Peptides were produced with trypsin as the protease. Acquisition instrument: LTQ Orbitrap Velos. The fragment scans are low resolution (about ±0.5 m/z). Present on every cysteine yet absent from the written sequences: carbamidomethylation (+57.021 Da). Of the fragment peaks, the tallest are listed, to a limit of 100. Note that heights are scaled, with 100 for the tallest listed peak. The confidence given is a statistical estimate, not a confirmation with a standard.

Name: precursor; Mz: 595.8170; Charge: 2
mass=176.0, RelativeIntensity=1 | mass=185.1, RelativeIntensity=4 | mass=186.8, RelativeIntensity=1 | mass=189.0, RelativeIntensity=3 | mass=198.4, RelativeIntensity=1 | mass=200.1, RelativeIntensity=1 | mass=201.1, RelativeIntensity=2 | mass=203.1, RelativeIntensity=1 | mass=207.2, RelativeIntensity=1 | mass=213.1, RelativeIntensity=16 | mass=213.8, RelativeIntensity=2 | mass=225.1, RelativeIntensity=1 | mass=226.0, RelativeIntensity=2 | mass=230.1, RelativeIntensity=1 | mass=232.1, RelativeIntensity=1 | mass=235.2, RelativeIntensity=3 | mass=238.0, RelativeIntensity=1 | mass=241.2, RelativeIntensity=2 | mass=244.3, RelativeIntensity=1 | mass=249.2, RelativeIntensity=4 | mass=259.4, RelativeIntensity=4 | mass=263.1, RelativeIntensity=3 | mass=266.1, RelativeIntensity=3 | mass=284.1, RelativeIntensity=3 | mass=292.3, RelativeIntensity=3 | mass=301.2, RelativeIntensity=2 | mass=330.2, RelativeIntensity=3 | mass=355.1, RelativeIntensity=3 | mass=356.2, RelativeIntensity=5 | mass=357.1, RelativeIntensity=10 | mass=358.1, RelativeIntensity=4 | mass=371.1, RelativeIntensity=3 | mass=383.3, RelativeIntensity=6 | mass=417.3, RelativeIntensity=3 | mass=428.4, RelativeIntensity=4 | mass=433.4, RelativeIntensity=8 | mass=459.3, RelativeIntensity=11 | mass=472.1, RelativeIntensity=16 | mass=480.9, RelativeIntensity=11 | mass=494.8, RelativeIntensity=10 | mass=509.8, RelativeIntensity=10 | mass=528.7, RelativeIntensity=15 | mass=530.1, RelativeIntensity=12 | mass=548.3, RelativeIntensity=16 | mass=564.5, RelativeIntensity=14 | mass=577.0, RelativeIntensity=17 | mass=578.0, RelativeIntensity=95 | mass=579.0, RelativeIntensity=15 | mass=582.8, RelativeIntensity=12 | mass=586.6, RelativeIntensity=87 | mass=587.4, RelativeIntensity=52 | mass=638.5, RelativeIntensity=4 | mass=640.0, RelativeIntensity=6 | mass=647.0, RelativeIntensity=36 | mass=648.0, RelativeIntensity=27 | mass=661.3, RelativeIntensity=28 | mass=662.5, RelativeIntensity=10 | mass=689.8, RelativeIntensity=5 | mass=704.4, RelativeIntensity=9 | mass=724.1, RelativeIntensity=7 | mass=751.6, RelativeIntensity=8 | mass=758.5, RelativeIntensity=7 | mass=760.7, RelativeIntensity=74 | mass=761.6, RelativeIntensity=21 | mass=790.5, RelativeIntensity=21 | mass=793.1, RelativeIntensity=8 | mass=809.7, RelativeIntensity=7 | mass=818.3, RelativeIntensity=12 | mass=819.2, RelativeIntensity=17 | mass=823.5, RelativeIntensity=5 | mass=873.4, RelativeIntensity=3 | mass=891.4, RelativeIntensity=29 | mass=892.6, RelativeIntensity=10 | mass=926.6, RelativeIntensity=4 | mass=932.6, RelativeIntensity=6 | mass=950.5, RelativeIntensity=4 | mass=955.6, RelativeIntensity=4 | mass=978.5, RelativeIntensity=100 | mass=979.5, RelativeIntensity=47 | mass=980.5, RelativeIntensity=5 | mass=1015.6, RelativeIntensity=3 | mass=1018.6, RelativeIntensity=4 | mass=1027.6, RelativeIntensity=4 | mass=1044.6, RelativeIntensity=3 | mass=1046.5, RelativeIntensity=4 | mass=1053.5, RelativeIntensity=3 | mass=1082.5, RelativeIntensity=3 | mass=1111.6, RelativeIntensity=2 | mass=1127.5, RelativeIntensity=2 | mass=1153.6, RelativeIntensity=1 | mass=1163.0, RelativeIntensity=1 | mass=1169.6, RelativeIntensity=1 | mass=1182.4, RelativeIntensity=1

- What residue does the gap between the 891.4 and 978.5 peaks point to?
  The gap amounts to 87.1; the matching residue is serine (S) at residue mass 87.0.

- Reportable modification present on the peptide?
  No modification to report.

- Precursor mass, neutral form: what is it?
  1189.619 Da, from (m/z − 1.00728) × 2.

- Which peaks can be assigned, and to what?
  185.1 = a2, 201.1 = y2-NH3, 213.1 = b2, 383.3 = b4-H2O, 433.4 = y4, 480.9 = y9-H2O^2+, 530.1 = b5, 548.3 = y5, 586.6 = precursor-H2O^2+, 661.3 = y6, 662.5 = y6 iso1, 758.5 = b7, 790.5 = y7, 873.4 = y8-H2O, 891.4 = y8, 892.6 = y8 iso1, 955.6 = b9-H2O, 978.5 = y9, 979.5 = y9 iso1, 1027.6 = b10-NH3, 1044.6 = b10

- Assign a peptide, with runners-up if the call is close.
  VLSTELDQSAK (confidence 0.99)

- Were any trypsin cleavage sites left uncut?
  Missed cleavages: none.

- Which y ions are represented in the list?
  y4, y5, y6, y7, y8 and y9.

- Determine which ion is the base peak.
  The annotation at m/z 978.5 is y9, which stands for the last 9 residues (STELDQSAK), charge 1+.